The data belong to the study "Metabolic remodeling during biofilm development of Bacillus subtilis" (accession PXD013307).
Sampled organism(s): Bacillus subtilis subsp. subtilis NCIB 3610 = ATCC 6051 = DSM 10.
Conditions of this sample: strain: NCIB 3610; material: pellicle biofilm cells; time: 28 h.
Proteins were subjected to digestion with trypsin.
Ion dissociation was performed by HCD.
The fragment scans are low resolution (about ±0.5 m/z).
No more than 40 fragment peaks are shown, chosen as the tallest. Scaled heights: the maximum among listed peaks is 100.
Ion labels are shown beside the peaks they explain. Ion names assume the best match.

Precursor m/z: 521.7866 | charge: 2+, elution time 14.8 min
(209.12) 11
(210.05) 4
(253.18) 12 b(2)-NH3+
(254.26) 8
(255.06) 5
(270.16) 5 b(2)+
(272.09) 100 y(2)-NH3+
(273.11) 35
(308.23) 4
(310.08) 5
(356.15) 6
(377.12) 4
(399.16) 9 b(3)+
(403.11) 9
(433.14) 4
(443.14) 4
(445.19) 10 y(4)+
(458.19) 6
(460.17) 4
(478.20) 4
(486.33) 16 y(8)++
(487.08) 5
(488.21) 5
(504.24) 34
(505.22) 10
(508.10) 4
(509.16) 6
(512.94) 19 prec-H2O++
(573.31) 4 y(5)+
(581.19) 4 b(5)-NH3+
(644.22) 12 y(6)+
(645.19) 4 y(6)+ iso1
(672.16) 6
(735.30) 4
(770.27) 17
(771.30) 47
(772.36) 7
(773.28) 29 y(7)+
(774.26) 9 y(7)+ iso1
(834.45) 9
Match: AK(but)EAQGVNR
Certainty: 90%
Also possible: -
Mods: butyrylation on K2
Chemical formula: C43H75N15O15
Calculated monoisotopic mass: 1041.5567 Da
Error: +1.9 ppm
Share of listed intensity explained: 46%
Bond coverage: 5 of 8
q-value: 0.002
Protein: Protein AroA(G) (aroA, P39912)
Position in protein: 37-45
Organism: Bacillus subtilis
Precursor neutral mass: 1041.559 Da
Stretches of unproven order: G6-R9